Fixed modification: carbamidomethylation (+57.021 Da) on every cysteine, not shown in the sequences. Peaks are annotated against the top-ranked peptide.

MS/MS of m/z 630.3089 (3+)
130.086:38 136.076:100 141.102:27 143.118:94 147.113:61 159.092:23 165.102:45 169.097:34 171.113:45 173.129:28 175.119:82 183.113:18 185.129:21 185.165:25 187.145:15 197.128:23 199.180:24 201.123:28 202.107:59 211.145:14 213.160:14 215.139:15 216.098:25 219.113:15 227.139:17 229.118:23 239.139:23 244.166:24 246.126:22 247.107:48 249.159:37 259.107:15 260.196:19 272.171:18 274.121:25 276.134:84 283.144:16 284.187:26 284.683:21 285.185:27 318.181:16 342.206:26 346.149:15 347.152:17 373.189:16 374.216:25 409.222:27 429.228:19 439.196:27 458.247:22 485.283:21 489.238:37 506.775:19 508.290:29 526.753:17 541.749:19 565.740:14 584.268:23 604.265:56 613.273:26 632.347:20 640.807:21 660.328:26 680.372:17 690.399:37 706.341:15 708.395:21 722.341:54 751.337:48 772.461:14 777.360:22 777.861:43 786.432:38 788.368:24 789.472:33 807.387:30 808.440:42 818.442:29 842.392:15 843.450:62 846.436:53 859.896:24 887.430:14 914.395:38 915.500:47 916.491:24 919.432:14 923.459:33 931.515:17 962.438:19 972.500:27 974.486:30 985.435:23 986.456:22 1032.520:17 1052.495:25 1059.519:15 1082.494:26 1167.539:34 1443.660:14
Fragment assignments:
- 130.086: y1-17
- 136.076: Y immonium
- 143.118: a2
- 147.113: y1
- 171.113: b2
- 318.181: b3
- 439.196: int(FQY)
- 526.753: y8^2
- 584.268: y9^2
- 640.807: y10^2
- 680.372: y5
- 722.341: y11^2
- 777.360: y12-18^2
- 777.861: y12-17^2
- 808.440: y6
- 859.896: y13^2
- 923.459: y7
- 1052.495: y8
- 1167.539: y9
- 1443.660: y11
Top hit: AVFQYIDEN(deam)QDRYVK
Chance of being right: 98%
Lower-ranked matches: -
Molecular formula: C85H125N21O28
Theoretical neutral mass: 1887.9003 Da
Share of listed intensity explained: 26%
Bonds covered: 10 of 14
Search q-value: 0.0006
From protein: Cytosolic non-specific dipeptidase (Cndp2, Q9D1A2)
Protein positions: 6-20
Precursor neutral mass: 1887.905 Da
Stretches of unproven order: A1-V2, D11-V14

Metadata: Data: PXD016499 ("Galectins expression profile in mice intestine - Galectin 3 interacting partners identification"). Organism: Mus musculus. The study asks whether glycolipid- and galectin-driven (GL-Lect) endocytosis operates in mouse intestinal enterocytes. Galectins in jejunum enterocyte lysates were enriched with lactose beads and identified by MS. His-tagged galectin-3 bound to jejunum (versus PBS alone) was pulled down with Ni-NTA to identify its binding partners. Conditions of this sample: strain: C57BL/6; material: jejunum enterocytes. Digested with trypsin. MS/MS fragmentation: HCD.